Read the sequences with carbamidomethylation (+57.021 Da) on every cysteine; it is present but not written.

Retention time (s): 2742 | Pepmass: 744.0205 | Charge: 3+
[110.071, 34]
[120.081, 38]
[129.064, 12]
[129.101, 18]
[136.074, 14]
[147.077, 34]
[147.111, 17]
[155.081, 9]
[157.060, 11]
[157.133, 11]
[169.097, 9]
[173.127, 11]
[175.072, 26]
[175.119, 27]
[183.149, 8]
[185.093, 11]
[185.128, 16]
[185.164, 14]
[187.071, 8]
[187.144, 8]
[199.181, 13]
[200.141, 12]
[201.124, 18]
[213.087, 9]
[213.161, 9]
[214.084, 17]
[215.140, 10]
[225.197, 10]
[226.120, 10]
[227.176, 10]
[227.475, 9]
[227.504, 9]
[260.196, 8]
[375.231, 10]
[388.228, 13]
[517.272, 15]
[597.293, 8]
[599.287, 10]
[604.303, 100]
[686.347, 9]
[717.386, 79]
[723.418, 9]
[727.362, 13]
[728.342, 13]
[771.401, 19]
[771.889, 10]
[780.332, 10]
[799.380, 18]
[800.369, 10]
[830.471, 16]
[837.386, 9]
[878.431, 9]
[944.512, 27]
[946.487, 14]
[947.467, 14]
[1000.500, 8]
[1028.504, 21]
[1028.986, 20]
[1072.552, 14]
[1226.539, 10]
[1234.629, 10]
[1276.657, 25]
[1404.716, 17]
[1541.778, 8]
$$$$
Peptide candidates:
- SSGGGEDVHQGFQNLLSEVNR | very strong, 99%
Precursor mass error: -0.6 ppm | Explained intensity: 57% | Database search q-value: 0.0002 | Order taken from the database: G3-E6, D7-V8, G11-Q13, V19-N20
Marked peaks:
  604.30 y5
  717.39 y6
  120.08 immonium F
  110.07 immonium H
  147.08 a2
  175.12 y1
  944.51 y8
  175.07 b2
  1276.66 y11
  1028.50 y19^2
  771.40 y13^2
  201.12 int. LS
  214.08 b3-H2O
  1404.72 y12
  830.47 y7
  517.27 y4
  388.23 y3
  199.18 int. LL-CO
  157.06 b2-H2O
  173.13 int. LS-CO
  227.18 int. LL
  878.43 y15^2
  187.07 int. GE
  1541.78 y13

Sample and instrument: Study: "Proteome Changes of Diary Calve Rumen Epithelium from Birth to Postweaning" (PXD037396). The specimen is from Bos taurus. The sample: strain: Holstein; material: rumen epithelium. For digestion, trypsin was used. Fragmentation: HCD; instrument: Q Exactive HF.